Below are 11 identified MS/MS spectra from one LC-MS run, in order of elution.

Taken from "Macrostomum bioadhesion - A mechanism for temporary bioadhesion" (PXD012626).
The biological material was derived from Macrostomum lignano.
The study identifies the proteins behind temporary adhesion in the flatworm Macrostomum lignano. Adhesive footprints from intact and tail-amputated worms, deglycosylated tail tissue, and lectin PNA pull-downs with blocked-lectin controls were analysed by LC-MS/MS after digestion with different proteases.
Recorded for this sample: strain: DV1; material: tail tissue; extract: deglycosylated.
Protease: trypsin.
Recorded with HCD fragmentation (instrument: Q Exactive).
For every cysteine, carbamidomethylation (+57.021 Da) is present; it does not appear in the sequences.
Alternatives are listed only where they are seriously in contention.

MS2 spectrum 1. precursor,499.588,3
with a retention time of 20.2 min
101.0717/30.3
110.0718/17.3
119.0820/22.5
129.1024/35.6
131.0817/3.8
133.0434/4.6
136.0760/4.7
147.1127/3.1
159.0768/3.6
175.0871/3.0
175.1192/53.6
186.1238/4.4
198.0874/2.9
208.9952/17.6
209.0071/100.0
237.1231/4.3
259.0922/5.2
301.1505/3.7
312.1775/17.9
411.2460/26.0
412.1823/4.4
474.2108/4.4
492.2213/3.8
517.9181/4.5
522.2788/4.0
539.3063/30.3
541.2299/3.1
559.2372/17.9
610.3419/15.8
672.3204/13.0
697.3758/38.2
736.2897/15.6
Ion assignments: 175.12 y1, 312.18 y2, 411.25 y3, 539.31 y4, 610.34 y5, 697.38 y6, 301.15 b3, 559.24 b5, 672.32 b6, 522.28 y4-NH3, 412.18 b4-H2O, 541.23 b5-H2O, 131.08 internal SA-CO, 159.08 internal SA, 186.12 internal GK, 259.09 internal EE, 101.07 imm(Q), 110.07 imm(H)
Call: DGKEELQSAQVHR [0.99]

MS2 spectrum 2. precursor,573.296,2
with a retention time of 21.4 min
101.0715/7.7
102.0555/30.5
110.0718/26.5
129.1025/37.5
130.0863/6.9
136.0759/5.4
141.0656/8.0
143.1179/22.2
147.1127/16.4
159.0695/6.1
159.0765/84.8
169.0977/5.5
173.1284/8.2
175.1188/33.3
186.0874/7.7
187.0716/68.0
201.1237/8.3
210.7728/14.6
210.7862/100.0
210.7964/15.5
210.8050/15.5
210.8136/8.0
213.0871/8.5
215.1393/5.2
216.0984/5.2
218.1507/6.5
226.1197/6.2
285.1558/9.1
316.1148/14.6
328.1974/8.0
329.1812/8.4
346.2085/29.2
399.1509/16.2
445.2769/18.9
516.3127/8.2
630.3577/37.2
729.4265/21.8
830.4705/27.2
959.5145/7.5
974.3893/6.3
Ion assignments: 147.11 y1, 218.15 y2, 346.21 y3, 445.28 y4, 516.31 y5, 630.36 y6, 729.43 y7, 830.47 y8, 959.51 y9, 187.07 b2, 316.11 b3, 129.10 y1-H2O, 130.09 y1-NH3, 201.12 y2-NH3, 328.20 y3-H2O, 329.18 y3-NH3, 399.15 b4-H2O, 159.08 a2, 186.09 internal NA, 285.16 internal VNA, 101.07 imm(Q), 102.06 imm(E)
Call: DAETVNAVQAK [0.99]

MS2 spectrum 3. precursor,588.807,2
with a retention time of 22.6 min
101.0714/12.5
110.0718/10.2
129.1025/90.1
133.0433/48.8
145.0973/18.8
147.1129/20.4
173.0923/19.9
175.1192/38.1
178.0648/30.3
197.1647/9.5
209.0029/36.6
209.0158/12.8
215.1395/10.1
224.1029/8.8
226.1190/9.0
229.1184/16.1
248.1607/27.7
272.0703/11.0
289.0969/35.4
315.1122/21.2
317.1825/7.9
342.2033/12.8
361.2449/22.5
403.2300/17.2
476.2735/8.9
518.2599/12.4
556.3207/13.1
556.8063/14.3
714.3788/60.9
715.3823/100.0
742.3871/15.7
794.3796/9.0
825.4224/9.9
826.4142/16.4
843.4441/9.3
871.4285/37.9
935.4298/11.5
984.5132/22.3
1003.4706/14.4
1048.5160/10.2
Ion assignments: 175.12 y1, 935.43 y8, 1048.52 y9, 556.32 y5-CH4SO, 742.39 y7-CH4SO, 871.43 y8-CH4SO, 984.51 y9-CH4SO, 556.81 precursor-CH4SO++
Call: KLEADINAM[+15.9949]R [0.90]

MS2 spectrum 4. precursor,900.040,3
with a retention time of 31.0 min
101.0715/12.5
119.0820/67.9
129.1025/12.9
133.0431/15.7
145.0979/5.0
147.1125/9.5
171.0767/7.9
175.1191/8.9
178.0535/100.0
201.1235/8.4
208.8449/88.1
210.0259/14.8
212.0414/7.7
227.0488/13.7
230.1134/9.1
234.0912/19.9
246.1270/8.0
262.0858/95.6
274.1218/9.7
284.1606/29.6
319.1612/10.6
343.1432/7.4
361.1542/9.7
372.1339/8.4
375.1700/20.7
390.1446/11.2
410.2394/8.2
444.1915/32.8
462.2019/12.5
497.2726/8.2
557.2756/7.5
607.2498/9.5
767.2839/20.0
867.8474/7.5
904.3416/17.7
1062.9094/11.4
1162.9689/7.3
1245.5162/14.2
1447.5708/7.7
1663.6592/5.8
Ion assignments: 147.11 y1, 319.16 y3, 607.25 y5, 767.28 y6, 904.34 y7, 1245.52 y11, 1447.57 y13, 1663.66 y15, 867.85 y16++, 262.09 b2, 375.17 b3, 462.20 b4, 129.10 y1-H2O, 444.19 b4-H2O, 557.28 b5-H2O, 234.09 a2, 343.14 internal CLS-H2O, 361.15 internal CLS, 372.13 internal CTQ-H2O, 390.14 internal CTQ, 101.07 imm(Q), 133.04 imm(C(cam))
Call: TCLSICTQATDSDGNGLHCCQGDK [0.99]

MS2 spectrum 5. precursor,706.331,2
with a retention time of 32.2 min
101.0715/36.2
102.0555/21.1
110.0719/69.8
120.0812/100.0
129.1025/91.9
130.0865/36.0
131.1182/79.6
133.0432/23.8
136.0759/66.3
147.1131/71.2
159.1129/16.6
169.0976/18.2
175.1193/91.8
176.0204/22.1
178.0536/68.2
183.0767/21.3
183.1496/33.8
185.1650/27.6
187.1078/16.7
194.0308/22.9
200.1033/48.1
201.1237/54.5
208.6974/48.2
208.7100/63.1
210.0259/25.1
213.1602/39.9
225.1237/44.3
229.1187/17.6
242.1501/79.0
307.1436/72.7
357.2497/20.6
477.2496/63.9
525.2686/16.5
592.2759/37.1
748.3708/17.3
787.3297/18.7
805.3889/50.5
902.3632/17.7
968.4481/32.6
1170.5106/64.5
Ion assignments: 147.11 y1, 307.14 y2, 477.25 y4, 592.28 y5, 748.37 y7, 805.39 y8, 968.45 y9, 1170.51 y11, 242.15 b2, 129.10 y1-H2O, 130.09 y1-NH3, 225.12 b2-NH3, 101.07 imm(Q), 133.04 imm(C(cam)), 136.08 imm(Y)
Call: IQSDYGGVDGLCK [0.99]

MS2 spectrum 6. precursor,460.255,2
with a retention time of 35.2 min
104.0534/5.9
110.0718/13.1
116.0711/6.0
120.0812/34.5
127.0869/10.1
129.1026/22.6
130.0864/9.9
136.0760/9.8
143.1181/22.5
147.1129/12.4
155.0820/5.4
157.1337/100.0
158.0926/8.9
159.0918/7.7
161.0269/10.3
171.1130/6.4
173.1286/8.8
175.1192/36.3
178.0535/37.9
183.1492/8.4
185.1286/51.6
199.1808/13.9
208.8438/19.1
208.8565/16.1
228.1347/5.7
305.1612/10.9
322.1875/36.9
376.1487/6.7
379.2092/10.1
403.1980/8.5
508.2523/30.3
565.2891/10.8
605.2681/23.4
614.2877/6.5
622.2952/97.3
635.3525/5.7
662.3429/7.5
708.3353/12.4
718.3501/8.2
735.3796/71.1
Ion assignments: 175.12 y1, 322.19 y2, 508.25 y4, 622.30 y5, 735.38 y6, 185.13 b2, 158.09 y1-NH3, 305.16 y2-NH3, 605.27 y5-NH3, 718.35 y6-NH3, 157.13 a2, 228.13 internal IN, 120.08 imm(F)
Call: ALINGEFR [0.99]

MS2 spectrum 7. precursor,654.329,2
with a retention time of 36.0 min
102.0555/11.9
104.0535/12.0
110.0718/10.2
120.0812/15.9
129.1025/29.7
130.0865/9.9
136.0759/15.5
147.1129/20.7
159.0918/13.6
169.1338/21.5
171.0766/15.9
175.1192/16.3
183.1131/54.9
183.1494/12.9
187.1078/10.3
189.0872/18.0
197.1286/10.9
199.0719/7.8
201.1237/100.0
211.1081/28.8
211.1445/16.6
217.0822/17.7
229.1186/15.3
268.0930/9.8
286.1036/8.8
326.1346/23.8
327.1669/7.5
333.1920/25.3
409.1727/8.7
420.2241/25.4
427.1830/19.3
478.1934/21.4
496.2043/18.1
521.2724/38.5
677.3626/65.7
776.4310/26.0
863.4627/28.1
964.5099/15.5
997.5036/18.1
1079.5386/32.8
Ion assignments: 147.11 y1, 333.19 y2, 420.22 y3, 521.27 y4, 677.36 y6, 776.43 y7, 863.46 y8, 964.51 y9, 1079.54 y10, 229.12 b2, 129.10 y1-H2O, 130.09 y1-NH3, 211.11 b2-H2O, 326.13 b3-H2O, 427.18 b4-H2O, 102.06 a1, 201.12 a2, 171.08 internal TS-H2O, 187.11 internal SV, 189.09 internal TS, 199.07 internal DT-H2O, 217.08 internal DT, 159.09 imm(W)
Call: EVDTSVGVTSWK [0.99]

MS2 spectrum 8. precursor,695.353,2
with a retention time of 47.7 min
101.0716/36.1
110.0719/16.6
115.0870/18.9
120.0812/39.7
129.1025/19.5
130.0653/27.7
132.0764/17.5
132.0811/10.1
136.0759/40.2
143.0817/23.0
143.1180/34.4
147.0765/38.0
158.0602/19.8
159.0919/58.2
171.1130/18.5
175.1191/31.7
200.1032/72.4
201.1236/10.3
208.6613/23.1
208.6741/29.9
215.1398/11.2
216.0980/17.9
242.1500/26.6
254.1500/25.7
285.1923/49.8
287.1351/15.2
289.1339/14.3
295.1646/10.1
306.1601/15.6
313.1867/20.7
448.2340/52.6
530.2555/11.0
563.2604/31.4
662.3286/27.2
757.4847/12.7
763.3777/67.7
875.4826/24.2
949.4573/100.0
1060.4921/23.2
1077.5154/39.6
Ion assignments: 175.12 y1, 448.23 y3, 563.26 y4, 662.33 y5, 763.38 y6, 949.46 y7, 1077.52 y8, 143.08 b2, 200.10 b3, 313.19 b4, 1060.49 y8-NH3, 530.26 y8-H2O++, 115.09 a2, 285.19 a4, 143.12 internal GL-CO, 171.11 internal GL, 201.12 internal TV, 242.15 internal LQ, 101.07 imm(Q), 159.09 imm(W)
Call: AAGLQWTVDLCR [0.99]

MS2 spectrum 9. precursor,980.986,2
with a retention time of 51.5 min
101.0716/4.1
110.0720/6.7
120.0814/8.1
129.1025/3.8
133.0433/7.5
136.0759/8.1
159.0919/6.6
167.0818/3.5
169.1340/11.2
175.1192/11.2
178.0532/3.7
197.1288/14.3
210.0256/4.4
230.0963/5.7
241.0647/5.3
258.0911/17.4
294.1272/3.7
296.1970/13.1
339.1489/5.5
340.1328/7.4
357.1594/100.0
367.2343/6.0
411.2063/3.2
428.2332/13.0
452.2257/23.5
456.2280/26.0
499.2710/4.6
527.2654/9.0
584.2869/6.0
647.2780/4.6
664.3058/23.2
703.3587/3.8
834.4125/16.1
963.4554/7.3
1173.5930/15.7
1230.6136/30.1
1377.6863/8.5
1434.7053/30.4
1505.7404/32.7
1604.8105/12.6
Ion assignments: 175.12 y1, 452.23 y3, 664.31 y5, 834.41 y7, 963.46 y8, 1173.59 y10, 1230.61 y11, 1377.69 y12, 1434.71 y13, 1505.74 y14, 1604.81 y15, 258.09 b2, 357.16 b3, 456.23 b4, 527.27 b5, 584.29 b6, 647.28 y5-NH3, 339.15 b3-H2O, 133.04 a1, 230.10 a2, 428.23 a4, 499.27 a5, 169.13 internal PV-CO, 197.13 internal PV, 296.20 internal PVV, 367.23 internal PVVA, 120.08 imm(F), 136.08 imm(Y)
Call: CPVVAGFGPIEGLPDYNR [0.99]

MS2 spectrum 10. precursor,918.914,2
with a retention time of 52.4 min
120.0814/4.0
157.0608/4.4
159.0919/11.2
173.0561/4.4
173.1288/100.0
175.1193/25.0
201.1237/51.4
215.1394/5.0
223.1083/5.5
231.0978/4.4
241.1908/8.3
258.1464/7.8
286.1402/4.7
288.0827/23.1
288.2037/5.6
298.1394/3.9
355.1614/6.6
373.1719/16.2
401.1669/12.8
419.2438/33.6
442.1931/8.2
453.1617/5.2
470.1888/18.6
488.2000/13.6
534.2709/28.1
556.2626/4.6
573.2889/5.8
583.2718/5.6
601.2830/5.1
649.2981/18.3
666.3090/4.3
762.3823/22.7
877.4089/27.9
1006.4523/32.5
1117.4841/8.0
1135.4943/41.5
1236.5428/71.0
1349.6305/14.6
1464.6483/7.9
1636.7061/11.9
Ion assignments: 175.12 y1, 288.20 y2, 419.24 y3, 534.27 y4, 649.30 y5, 762.38 y6, 877.41 y7, 1006.45 y8, 1135.49 y9, 1236.54 y10, 1349.63 y11, 1464.65 y12, 1636.71 y14, 201.12 b2, 258.15 b3, 373.17 b4, 488.20 b5, 601.28 b6, 1117.48 y9-H2O, 666.31 y11-H2O++, 355.16 b4-H2O, 470.19 b5-H2O, 583.27 b6-H2O, 173.13 a2, 573.29 a6, 173.06 internal GD, 215.14 internal LT, 231.10 internal TE, 286.14 internal LGD, 288.08 internal GDD, 401.17 internal LGDD
Call: SLGDDLTEEDIDDMIR [0.99]

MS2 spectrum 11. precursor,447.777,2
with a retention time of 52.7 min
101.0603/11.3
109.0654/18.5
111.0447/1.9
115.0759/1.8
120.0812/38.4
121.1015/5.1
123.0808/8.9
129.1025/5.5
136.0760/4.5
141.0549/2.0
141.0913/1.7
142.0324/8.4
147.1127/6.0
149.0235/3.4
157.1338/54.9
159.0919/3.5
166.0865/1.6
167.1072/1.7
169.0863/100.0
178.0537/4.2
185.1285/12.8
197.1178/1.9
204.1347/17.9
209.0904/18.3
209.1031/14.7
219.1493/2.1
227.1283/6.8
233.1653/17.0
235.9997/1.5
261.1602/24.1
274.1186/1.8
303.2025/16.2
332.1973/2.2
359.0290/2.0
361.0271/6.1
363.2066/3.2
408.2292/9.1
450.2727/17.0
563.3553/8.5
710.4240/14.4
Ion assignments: 147.11 y1, 204.13 y2, 303.20 y3, 450.27 y4, 563.36 y5, 710.42 y6, 185.13 b2, 332.20 b3, 129.10 y1-H2O, 157.13 a2, 408.23 internal FLF, 120.08 imm(F)
Call: ALFLFVGK [0.99]